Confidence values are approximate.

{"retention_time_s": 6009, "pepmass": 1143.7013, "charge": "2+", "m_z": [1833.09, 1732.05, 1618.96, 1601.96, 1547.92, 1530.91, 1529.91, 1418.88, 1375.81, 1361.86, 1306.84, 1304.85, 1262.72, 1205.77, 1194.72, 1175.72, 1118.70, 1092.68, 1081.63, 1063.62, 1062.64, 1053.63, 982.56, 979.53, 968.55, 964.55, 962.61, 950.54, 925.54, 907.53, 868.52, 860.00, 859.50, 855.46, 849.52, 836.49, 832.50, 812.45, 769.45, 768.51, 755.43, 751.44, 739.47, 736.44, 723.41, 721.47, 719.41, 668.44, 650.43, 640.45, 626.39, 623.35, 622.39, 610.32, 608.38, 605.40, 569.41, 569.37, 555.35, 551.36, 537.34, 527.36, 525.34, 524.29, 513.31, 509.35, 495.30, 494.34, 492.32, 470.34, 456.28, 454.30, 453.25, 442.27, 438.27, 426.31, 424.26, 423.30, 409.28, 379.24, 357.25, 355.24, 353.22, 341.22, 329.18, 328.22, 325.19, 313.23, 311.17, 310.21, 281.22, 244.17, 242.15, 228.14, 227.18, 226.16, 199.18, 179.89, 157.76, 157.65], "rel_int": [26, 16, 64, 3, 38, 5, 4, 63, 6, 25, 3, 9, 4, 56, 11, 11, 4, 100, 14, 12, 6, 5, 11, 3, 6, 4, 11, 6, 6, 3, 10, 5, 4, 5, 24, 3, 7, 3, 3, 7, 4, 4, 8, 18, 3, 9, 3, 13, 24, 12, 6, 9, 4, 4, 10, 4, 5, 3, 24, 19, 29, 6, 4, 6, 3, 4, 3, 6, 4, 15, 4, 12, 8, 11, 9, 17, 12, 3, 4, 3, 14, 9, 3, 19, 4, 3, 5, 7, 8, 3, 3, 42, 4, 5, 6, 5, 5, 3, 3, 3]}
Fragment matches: {"199.18": "a2", "226.16": "y2-H2O", "227.18": "b2", "228.14": "int NI", "242.15": "int IQ", "244.17": "y2", "310.21": "int VLP", "325.19": "int LPN", "329.18": "int AGVT", "341.22": "int LAGV", "355.24": "b4", "357.25": "y3", "423.30": "int VLLP", "424.26": "int VLPN", "426.31": "a5", "438.27": "int LPNI", "453.25": "int PNIQ", "454.30": "b5", "470.34": "y4", "524.29": "int PNIQA", "527.36": "a6", "537.34": "b6-H2O", "555.35": "b6", "569.41": "y5", "623.35": "int PNIQAV", "640.45": "y6", "650.43": "b7-H2O", "668.44": "b7", "721.47": "b8-H2O", "739.47": "b8", "768.51": "y7", "868.52": "b9", "907.53": "b10-H2O", "925.54": "b10", "964.55": "b11-H2O", "982.56": "b11", "1053.63": "a12", "1063.62": "b12-H2O", "1081.63": "b12", "1092.68": "y10", "1194.72": "b13", "1205.77": "y11", "1361.86": "y13", "1418.88": "y14", "1547.92": "y15", "1618.96": "y16", "1732.05": "y17", "1833.09": "y18"}
Assignment: LLAGVTIAQ[Deamidated]GGVLPNIQAVLLPK
Confidence in the match: high, 99%
Close rivals: nothing close
Mods: deamidation on Q9 | Elemental formula: C106H184N26O29 | Monoisotopic mass: 2285.3723 Da | Precursor error: +6.9 ppm | Share of listed intensity explained: 73% | Bond coverage: 17 of 22 | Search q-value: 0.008 | Measured neutral mass: 2285.388 Da

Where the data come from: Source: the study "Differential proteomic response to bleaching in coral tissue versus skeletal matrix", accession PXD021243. Conditions of this sample: organism: Montipora capitata; material: skeletal matrix; treatment: non-bleached. Protein digestion was performed with trypsin. These are HCD spectra acquired on Q Exactive.